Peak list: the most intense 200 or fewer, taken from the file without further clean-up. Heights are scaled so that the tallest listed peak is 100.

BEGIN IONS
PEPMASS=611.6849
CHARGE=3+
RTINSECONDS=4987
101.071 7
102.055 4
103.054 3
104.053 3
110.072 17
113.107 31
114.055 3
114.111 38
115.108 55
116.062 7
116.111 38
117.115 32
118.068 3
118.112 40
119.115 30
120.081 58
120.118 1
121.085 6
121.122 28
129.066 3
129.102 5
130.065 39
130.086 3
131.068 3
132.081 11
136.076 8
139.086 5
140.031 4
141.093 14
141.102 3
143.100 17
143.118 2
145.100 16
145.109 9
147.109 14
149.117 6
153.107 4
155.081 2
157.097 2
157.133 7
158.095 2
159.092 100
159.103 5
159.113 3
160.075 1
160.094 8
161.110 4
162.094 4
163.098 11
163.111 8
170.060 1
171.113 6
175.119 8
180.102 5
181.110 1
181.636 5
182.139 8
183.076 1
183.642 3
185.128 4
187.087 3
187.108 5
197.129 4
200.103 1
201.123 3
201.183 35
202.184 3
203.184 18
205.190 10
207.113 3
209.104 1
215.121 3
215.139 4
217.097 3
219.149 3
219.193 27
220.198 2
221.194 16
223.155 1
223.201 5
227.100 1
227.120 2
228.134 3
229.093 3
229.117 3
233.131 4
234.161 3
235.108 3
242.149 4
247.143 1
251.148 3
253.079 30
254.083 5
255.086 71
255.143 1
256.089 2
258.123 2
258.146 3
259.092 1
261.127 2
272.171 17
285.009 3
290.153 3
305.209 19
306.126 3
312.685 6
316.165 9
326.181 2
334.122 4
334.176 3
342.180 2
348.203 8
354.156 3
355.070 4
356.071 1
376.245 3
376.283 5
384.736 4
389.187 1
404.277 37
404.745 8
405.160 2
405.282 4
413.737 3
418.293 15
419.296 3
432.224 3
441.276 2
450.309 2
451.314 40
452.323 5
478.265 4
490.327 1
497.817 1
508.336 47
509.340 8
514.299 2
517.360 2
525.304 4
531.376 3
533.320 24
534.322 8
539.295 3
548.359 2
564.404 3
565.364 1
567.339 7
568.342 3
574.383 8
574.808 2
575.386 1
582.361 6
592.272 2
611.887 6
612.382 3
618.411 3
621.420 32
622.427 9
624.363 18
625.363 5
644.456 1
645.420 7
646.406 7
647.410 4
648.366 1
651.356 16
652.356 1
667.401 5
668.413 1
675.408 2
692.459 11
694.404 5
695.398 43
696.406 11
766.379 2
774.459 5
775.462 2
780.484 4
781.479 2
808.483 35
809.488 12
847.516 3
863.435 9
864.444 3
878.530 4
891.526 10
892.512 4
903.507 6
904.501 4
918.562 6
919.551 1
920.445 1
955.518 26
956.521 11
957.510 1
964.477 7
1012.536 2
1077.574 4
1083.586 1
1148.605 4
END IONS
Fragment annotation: 451.31: y1 +K[iTRAQ8plex] | 508.34: y2 +G | 621.42: y3 +L | 692.46: y4 +A | 878.53: y5 +W | 404.28: b1 +[iTRAQ8plex]-V | 567.34: b2 +Y | 624.36: b3 +G | 695.40: b4 +A | 808.48: b5 +L | 955.52: b6 +M[Oxidation] | 490.33: y2-H2O | 376.28: a1 | 667.40: a4 | 780.48: a5 | 242.15: internal-GAL | 104.05: imm(M) | 136.08: imm(Y) | 159.09: imm(W) | 305.21: cleaved tag | 113.11: reporter | 114.11: reporter | 115.11: reporter | 116.11: reporter | 117.12: reporter | 118.11: reporter | 119.12: reporter | 120.12: reporter | 121.12: reporter | 405.28: b1 M+1 | 509.34: y2 M+1 | 568.34: b2 M+1 | 622.43: y3 M+1 | 625.36: b3 M+1 | 696.41: b4 M+1 | 809.49: b5 M+1 | 956.52: b6 M+1
Possible sequences:
1. [iTRAQ8plex]-VYGALM[Oxidation]WALGK[iTRAQ8plex] (0.99)
Modified residues: an iTRAQ 8-plex tag on the N-terminus, oxidation on M6 and an iTRAQ 8-plex tag on K11
Monoisotopic mass: 1832.0480 Da
Share of listed intensity explained: 45%
Backbone bonds with an ion: 10 of 10
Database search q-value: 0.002
Protein match: EH domain-containing protein 2 (EHD2, Q9NZN4)
Species: Homo sapiens
Observed mass: 1832.033 Da
Order taken from the database: none

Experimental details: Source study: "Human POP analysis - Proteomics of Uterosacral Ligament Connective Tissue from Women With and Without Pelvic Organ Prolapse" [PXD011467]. The sample was sourced from Homo sapiens. Proteolysis: trypsin. For these measurements the instrument was Q Exactive.